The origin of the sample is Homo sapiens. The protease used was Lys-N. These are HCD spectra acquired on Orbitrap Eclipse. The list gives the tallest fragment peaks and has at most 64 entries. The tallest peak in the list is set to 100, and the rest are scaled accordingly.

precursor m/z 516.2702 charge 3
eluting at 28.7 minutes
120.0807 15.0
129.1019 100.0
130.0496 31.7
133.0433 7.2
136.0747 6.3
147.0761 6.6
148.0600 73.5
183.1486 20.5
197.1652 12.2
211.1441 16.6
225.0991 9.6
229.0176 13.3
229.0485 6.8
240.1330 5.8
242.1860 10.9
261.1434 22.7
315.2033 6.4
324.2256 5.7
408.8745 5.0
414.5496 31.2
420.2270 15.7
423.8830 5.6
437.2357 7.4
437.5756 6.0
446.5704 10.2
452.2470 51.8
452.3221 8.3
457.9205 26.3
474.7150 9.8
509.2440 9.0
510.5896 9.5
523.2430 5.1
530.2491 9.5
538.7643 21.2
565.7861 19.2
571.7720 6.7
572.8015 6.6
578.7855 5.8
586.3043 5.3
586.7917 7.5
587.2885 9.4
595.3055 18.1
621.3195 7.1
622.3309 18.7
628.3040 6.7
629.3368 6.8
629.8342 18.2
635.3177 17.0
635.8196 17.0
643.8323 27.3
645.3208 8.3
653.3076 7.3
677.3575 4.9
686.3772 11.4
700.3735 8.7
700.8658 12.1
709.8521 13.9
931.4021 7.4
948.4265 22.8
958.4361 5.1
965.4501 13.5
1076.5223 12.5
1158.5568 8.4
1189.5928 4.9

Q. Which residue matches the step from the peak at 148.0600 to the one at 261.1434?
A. Measured gap 113.0834 versus residue mass 113.0841: a match to leucine or isoleucine (L/I).

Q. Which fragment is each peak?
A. y1 +E = 148.0600; y2 +L = 261.1434; y10++ = 653.3076; y11++ +L = 709.8521; b2 +KL = 242.1860; b7 = 948.4265; b7++ = 474.7150; b8 +K = 1076.5223; b8++ = 538.7643; b9++ +P = 587.2885; b10++ +L = 643.8323; b11++ +L = 700.3735; y1-H2O = 130.0496; b7-NH3 = 931.4021; b8-NH3++ = 530.2491; b10-NH3++ = 635.3177; precursor-NH3+++ = 510.5896; internal-PLL = 324.2256; internal-KPLL = 452.3221; Imm-C(cam) = 133.0433; b10-NH3++ iso1 = 635.8196

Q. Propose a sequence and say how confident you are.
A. KLKEC[+57.0215]C[+57.0215]EKPLLE
Confidence in the match: high, 99%

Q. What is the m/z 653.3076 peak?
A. m/z 653.3076 represents y10++, namely the last 10 residues (KECCEKPLLE), charge 2+.